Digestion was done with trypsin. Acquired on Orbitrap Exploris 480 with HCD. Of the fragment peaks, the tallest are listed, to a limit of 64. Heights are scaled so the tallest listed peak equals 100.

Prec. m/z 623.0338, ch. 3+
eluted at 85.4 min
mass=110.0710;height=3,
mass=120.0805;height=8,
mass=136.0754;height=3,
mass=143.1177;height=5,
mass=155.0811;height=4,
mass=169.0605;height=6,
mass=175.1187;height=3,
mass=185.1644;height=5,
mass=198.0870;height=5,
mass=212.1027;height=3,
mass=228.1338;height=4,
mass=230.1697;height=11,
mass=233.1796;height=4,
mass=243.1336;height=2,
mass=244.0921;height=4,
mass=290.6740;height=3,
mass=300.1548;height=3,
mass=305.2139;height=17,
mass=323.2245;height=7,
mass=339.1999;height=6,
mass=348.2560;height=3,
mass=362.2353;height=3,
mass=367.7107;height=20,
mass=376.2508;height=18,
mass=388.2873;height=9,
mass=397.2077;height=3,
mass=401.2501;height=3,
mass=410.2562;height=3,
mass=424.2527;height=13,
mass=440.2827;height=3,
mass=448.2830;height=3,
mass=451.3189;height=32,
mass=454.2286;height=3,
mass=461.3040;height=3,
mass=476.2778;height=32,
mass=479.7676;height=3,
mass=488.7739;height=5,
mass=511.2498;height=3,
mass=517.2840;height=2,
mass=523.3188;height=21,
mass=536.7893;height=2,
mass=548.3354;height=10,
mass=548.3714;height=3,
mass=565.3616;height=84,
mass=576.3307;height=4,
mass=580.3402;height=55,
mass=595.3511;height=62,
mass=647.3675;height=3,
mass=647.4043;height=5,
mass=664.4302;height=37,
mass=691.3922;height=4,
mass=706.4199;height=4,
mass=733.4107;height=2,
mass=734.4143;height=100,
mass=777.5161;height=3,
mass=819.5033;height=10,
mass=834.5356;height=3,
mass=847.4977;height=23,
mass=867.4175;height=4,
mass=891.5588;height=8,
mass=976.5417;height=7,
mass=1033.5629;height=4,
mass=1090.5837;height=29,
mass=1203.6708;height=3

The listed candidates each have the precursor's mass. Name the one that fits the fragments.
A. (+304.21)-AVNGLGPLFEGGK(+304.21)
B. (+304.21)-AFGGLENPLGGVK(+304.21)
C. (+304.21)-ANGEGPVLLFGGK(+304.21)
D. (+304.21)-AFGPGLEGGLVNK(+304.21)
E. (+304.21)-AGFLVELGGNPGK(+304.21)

(D)

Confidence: 99%
Peak annotations: {"immonium F": 120.0805, "int(GP)": 155.0811, "int(GPG)": 212.1027, "int(GGL)": 228.1338, "int(LE)": 243.1336, "int(EGG)": 244.0921, "int(GLE)": 300.1548, "cleaved tag": 305.2139, "a1": 348.2560, "b1": 376.2508, "int(PGLE)": 397.2077, "y1": 451.3189, "int(PGLEG)": 454.2286, "int(PGLEGG)": 511.2498, "b2": 523.3188, "y2-17": 548.3354, "y2": 565.3616, "b3": 580.3402, "y3-17": 647.4043, "y3": 664.4302, "a5": 706.4199, "b5": 734.4143, "y4": 777.5161, "a6": 819.5033, "y5": 834.5356, "b6": 847.4977, "y6": 891.5588, "b7": 976.5417, "b8": 1033.5629, "b9": 1090.5837, "b10": 1203.6708}